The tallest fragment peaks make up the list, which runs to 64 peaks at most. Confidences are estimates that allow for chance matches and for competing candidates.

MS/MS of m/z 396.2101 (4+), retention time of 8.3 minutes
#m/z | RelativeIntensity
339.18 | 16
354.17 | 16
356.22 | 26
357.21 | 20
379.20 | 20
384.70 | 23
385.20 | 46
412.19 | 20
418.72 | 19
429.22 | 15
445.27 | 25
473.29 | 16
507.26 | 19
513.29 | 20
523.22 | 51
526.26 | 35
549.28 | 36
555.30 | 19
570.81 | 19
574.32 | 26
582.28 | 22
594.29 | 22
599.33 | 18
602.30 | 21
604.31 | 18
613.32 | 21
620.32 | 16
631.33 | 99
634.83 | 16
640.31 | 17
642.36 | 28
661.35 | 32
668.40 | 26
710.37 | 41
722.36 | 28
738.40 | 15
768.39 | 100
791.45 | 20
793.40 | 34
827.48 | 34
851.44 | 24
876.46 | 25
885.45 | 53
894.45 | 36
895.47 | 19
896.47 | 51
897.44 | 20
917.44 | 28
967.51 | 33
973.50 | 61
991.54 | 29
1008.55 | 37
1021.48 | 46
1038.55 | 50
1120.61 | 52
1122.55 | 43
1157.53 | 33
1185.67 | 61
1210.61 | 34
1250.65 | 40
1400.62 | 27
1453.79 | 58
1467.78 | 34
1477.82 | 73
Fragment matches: y4 (445.27), y5 (574.32), y6 (631.33), y7 (768.39), y7^2 (384.70), y8 (896.47), y9 (967.51), y10 (1038.55), y12^2 (634.83), y14 (1467.78), b10 (1008.55), y3-H2O (356.22), y3-NH3 (357.21), y6-H2O (613.32), y11-NH3 (1122.55), y12-H2O (1250.65), y13-H2O^2 (661.35), b5-H2O (526.26)
Possible peptides: {"NKAETAAKHGEAQVK": 0.99}
Modifications: none; Elemental formula: C66H112N22O23; Calculated monoisotopic mass: 1580.8271 Da; Explained intensity: 34%; Measured neutral mass: 1580.811 Da; Order taken from the database: K2-A3, E4-T5, A12-K15

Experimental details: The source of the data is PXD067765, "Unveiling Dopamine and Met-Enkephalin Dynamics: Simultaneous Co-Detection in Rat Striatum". The biological source of the sample is Rattus norvegicus. Experimental condition: material: striatal slice releasate; extract: C18 microbead capture. A protease was not used on the sample before the peptides were measured. MS used: timsTOF Pro 2.